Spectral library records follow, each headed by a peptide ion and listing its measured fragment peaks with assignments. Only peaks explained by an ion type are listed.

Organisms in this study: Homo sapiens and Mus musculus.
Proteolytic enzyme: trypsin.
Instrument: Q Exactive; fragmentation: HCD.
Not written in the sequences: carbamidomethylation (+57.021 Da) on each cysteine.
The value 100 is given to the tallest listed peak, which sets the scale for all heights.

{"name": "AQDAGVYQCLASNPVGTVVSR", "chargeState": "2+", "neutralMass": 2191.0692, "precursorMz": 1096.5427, "data": [[814.479, 100, "y8"], [1650.835, 86, "y15"], [1015.555, 63, "y10"], [1086.591, 59, "y11"], [1359.708, 55, "y13"], [1487.765, 51, "y14"], [618.357, 48, "y6"], [1199.675, 33, "y12"], [315.129, 32, "b3"], [928.524, 32, "y9"], [262.151, 28, "y2"], [361.220, 26, "y3"], [542.255, 23, "b6"], [343.161, 18, "int. DAGV"], [244.093, 17, "int. QD"], [460.286, 15, "y4"], [200.103, 14, "b2"], [175.119, 14, "y1"], [514.265, 13, "a6"], [561.335, 12, "y5"], [443.188, 11, "b5"], [705.325, 10, "b7"], [292.128, 10, "int. YQ"], [1470.746, 10, "y14-NH3"], [1749.893, 9, "y16"], [525.232, 8, "b6-NH3"], [228.134, 8, "int. AGV"]]}
Match confidence: near certain